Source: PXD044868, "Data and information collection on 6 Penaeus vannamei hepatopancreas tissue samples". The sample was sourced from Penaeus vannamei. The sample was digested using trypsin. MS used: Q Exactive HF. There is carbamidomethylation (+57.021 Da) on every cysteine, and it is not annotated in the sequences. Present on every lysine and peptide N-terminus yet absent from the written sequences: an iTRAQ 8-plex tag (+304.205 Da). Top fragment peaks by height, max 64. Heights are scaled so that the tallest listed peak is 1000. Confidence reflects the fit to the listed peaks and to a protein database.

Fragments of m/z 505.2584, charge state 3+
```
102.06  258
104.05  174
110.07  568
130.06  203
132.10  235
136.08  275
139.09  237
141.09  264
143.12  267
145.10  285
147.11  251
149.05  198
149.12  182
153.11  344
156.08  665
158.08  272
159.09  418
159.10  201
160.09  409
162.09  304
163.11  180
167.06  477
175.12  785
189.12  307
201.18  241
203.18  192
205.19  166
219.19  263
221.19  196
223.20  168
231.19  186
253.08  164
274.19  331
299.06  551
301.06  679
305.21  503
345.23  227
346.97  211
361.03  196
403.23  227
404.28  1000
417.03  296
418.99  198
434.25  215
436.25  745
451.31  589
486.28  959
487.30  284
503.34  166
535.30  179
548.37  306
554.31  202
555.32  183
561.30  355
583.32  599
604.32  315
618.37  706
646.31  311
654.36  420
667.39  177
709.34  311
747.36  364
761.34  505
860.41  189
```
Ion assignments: imm(E) = 102.06, imm(M) = 104.05, y1 = 175.12, y2 = 274.19, y3 = 403.23, b1 = 436.25, a2 = 555.32, b2 = 583.32, y5 = 646.31, b3 = 654.36, y6 = 761.34, y7 = 860.41
Matches: {"MFAVDQDEVR": "99%"}
Modifications: only the fixed ones; Formula: C58[13C]7H104N17[15N]O21S; Monoisotopic mass: 1512.7549 Da; Precursor mass error: -1.0 ppm; Bond coverage: 8 of 9; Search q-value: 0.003; From protein: Peptidase M3A/M3B catalytic domain-containing protein (C7M84_019277, A0A3R7PE80); Residues: 336-345; Species: Penaeus vannamei
Apparently also in the isolation window: VVDFGESEAVR (3+), giving y3 = 345.23, y5 = 561.30, b3 = 618.37, y7 = 747.36